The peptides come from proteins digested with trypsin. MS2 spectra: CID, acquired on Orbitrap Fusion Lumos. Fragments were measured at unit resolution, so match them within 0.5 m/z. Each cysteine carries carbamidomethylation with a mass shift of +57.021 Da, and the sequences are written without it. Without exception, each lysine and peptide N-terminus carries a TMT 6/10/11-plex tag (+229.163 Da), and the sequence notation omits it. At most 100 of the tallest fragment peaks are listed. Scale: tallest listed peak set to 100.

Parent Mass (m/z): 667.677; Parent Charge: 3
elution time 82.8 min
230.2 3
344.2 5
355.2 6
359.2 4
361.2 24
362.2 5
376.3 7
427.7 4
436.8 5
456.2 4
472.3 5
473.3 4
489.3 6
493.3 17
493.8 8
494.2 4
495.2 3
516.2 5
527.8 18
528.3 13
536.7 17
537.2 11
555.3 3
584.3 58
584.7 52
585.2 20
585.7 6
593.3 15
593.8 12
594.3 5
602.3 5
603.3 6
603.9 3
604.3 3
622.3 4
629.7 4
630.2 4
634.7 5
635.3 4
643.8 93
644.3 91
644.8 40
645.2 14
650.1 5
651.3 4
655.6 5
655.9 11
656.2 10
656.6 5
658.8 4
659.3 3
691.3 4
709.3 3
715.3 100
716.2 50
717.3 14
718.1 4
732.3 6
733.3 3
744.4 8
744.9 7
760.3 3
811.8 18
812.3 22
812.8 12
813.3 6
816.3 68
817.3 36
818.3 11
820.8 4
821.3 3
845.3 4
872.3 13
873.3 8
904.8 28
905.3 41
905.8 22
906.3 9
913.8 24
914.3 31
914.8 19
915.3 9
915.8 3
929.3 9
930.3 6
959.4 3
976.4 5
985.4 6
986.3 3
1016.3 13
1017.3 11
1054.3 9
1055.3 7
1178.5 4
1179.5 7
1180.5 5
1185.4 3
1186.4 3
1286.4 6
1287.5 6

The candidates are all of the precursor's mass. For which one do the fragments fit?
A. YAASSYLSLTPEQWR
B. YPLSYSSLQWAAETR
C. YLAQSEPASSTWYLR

(A)
Count of matched b and y ions: 12 for A, 3 for B and 0 for C.

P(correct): 0.99
Fragment assignments: 361.2 = y2 | 362.2 = y2+i | 489.3 = y3 | 493.3 = b7^2 | 527.8 = b8-H2O^2 | 536.7 = b8^2 | 584.3 = b9-H2O^2 | 593.3 = b9^2 | 622.3 = b4 | 643.8 = b10^2 | 691.3 = b5-H2O | 709.3 = b5 | 715.3 = y5 | 716.2 = y5+i | 811.8 = b13-H2O^2 | 816.3 = y6 | 817.3 = y6+i | 872.3 = b6 | 873.3 = b6+i | 904.8 = b14-H2O^2 | 914.3 = b14^2 | 929.3 = y7 | 930.3 = y7+i | 985.4 = b7 | 986.3 = b7+i | 1016.3 = y8 | 1017.3 = y8+i | 1185.4 = b9